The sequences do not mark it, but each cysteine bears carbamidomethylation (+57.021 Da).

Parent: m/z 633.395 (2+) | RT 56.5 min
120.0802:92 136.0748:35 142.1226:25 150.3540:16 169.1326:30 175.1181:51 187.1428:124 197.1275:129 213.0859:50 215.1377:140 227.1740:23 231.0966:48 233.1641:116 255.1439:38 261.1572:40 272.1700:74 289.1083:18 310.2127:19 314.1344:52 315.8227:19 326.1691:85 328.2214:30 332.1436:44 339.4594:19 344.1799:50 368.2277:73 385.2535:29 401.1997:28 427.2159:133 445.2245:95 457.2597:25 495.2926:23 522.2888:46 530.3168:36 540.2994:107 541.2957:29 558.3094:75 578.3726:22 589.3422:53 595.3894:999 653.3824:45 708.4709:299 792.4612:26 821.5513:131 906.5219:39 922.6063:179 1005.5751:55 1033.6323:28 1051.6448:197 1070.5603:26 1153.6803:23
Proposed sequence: LTETLIPLIPR - very high
Molecular formula: C59H104N14O16 | Theoretical neutral mass: 1264.7755 Da | Explained intensity: 81% | Protein: Cohesin subunit scc-3 (scc-3, Q19555) | Position in protein: 580-590
Fragment assignments: 595.3894 [y5], 708.4709 [y6], 1051.6448 [y9], 922.6063 [y8], 215.1377 [b2], 427.2159 [b4-H2O], 821.5513 [y7], 197.1275 [b2-H2O], 187.1428 [a2], 540.2994 [b5-H2O], 445.2245 [b4], 326.1691 [b3-H2O], 558.3094 [b5], 272.1700 [y2], 368.2277 [y3-NH3], 314.1344 [internal TET-H2O], 175.1181 [y1], 213.0859 [internal TE-H2O], 344.1799 [b3], 231.0966 [internal TE], 653.3824 [b6-H2O], 332.1436 [internal TET], 255.1439 [y2-NH3], 530.3168 [a5], 328.2214 [internal TLI], 385.2535 [y3], 1033.6323 [y9-H2O], 457.2597 [internal ETLI], 227.1740 [internal LI], 310.2127 [internal TLI-H2O]

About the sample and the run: The sample originates from Caenorhabditis elegans. Sample details: material: embryos; treatment: heat stress (26 °C); extract: GFP-Trap immunoprecipitation. Protease: trypsin. The spectra come from Orbitrap Exploris 480, and fragmentation was by HCD.